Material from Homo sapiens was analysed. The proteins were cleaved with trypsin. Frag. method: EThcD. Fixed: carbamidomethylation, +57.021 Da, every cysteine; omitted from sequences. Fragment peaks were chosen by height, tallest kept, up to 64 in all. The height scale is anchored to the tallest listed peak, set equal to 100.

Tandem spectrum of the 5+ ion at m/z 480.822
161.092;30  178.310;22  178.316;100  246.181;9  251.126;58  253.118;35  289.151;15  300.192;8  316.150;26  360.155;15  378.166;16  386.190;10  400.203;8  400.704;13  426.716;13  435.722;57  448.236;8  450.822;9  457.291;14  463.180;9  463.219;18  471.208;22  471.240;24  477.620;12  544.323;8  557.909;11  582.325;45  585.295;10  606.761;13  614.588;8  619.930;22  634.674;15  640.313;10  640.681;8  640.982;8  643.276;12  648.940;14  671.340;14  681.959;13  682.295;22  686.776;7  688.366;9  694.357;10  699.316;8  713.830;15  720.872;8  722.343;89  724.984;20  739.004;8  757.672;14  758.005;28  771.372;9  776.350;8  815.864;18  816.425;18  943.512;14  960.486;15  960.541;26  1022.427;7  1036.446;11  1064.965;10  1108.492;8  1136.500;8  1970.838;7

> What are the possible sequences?
KACAHWSGHCCLWDASVQVK
Posterior probability: 99%

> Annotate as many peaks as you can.
ion	m/z
y2	246.181
c6^2+	386.190
c4	448.236
z4	457.291
z5	544.323
c13^3+	557.909
c5	585.295
c10^2+	606.761
c15^3+	619.930
c16^3+	648.940
c17^3+	681.959
c17^3+ iso1	682.295
c11^2+	686.776
c19^3+	757.672
y19^3+	758.005
c6	771.372
z14^2+	815.864
c17^2+	1022.427
y19^2+	1136.500